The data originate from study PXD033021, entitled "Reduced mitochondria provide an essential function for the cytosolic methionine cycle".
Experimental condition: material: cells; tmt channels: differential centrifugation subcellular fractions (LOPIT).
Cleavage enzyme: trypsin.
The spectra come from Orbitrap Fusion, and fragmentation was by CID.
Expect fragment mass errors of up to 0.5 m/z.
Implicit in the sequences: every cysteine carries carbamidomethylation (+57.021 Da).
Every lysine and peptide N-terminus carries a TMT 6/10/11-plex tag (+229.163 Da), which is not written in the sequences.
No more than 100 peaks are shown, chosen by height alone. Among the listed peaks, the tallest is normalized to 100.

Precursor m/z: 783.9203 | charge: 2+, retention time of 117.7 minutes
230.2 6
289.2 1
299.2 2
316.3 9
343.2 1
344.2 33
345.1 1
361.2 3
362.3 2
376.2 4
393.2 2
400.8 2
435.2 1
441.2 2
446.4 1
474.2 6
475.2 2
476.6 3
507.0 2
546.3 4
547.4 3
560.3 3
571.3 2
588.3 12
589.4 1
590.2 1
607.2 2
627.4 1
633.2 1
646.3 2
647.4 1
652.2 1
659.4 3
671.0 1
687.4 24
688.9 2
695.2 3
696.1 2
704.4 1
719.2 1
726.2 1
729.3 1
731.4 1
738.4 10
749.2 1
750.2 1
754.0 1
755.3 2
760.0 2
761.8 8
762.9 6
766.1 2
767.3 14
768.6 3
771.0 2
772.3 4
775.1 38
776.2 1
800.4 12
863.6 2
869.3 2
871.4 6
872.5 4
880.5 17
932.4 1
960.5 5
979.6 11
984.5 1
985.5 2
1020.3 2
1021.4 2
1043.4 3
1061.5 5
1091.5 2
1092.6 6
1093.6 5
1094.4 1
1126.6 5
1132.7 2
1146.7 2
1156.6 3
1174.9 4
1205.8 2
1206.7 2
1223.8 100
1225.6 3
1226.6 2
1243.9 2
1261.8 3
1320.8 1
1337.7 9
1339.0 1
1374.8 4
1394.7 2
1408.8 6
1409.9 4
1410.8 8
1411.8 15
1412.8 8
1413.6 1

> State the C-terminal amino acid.
Arginine, i.e. R.

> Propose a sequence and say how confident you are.
- NPFVICTISMR (prob. 0.99)

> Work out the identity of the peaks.
y5 607.2
y6 767.3
y7 880.5
y8 979.6
y9 1126.6
y10 1223.8
b1 344.2
b2 441.2
b3 588.3
b4 687.4
b5 800.4
b6 960.5
b7 1061.5
b9 1261.8
y3-17 376.2
b8-18 1156.6
b10-18 1374.8
a1 316.3
a3 560.3
a4 659.4
precursor-18^2 775.1
b3 M+1 589.4

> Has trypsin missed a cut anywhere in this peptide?
Count: 0.

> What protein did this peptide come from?
Coatomer subunit alpha (CopA) (PAPYR_4014, A0ABQ8UL54), residues 1236 to 1246.

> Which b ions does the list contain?
b1, b2, b3, b4, b5, b6, b7 and b9.